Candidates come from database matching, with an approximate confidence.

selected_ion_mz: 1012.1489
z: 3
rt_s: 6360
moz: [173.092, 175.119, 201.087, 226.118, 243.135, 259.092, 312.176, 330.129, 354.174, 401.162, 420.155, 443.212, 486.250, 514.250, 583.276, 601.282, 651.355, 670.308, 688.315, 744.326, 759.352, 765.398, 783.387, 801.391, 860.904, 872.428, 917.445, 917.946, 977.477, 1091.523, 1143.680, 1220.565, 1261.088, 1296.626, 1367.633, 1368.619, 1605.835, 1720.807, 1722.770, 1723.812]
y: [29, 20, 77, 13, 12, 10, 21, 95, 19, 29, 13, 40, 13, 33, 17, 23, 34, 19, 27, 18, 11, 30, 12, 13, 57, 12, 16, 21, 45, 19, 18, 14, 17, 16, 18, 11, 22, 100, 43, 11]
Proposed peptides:
1. AEELASSLDDAVIPQQFENPDNPEIHR: 99%
Mods: none
Chemical formula: C130H200N36O48
Monoisotopic mass: 3033.4316 Da
Matched intensity: 83%
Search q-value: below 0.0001
Measured neutral mass: 3033.425 Da
Fragment assignments: {"a_2": 173.092, "y_1": 175.119, "b_2": 201.087, "int(PQ)": 226.118, "int(EL)": 243.135, "int(EE)": 259.092, "y_2": 312.176, "b_3": 330.129, "int(PQQ)": 354.174, "b_4": 443.212, "b_5": 514.250, "b_6-H2O": 583.276, "b_6": 601.282, "y_5": 651.355, "b_7-H2O": 670.308, "b_7": 688.315, "int(PQQFEN)": 744.326, "y_6": 765.398, "b_8-H2O": 783.387, "b_8": 801.391, "y_14^2+": 860.904, "y_15^2+": 917.445, "y_15^2+ isotope": 917.946, "y_8": 977.477, "y_9": 1091.523, "y_10": 1220.565, "y_22^2+": 1261.088, "y_23^2+": 1296.626, "y_11": 1367.633, "y_14": 1720.807}

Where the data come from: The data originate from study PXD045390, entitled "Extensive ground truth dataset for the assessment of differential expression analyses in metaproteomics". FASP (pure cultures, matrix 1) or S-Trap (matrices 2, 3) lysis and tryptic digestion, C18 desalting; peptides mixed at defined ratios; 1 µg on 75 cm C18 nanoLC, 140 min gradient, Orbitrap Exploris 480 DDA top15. Protein digestion was performed with trypsin. Precursors were fragmented using HCD; instrument: Orbitrap Exploris 480.